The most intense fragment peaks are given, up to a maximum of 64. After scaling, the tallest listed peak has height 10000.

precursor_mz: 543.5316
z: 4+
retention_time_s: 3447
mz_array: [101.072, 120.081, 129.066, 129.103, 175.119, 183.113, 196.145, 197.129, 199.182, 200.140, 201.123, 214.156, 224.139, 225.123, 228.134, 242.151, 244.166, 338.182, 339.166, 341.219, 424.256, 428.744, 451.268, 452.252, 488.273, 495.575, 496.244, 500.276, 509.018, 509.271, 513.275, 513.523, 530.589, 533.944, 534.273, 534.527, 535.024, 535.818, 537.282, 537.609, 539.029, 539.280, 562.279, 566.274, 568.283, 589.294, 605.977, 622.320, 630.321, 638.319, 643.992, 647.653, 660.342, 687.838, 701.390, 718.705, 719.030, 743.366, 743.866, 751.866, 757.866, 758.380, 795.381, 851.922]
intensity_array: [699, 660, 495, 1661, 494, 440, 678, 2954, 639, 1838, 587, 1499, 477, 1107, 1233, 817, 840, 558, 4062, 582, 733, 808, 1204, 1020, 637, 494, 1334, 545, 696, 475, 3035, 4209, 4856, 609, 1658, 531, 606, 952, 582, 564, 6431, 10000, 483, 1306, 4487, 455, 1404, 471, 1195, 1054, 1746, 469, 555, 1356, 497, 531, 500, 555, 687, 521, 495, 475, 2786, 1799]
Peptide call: QLNLLSQDKGVRDDGKDGGVG
Conf.: 0.90
Calculated mass: 2170.0978 Da
Mass error: -0.2 ppm
Matched intensity: 62%
Backbone bonds with an ion: 9 of 20
Precursor neutral mass: 2170.097 Da
Residues the ladder does not order: Q1-L2, G10-D14, G15-G21
Interpreted peaks:
101.072	a1
183.113	internal LS-H2O
200.140	internal LN-CO
201.123	internal LS
214.156	a2
224.139	b2-H2O
225.123	b2-NH3
228.134	internal LN
242.151	b2
338.182	b3-H2O
339.166	b3-NH3
341.219	internal LNL
451.268	b4-H2O
452.252	b4-NH3
530.589	y16^3+
539.029	precursor-H2O^4+
539.280	precursor-NH3^4+
566.274	y12^2+
568.283	y17^3+
589.294	y7
605.977	y18^3+
630.321	y13^2+
643.992	y19^3+
687.838	y14^2+
751.866	y15^2+
795.381	y16^2+
851.922	y17^2+

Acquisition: The material is from Homo sapiens. Sample conditions: material: cultured breast cancer cells; fraction: 01. Method used for fragmentation: HCD.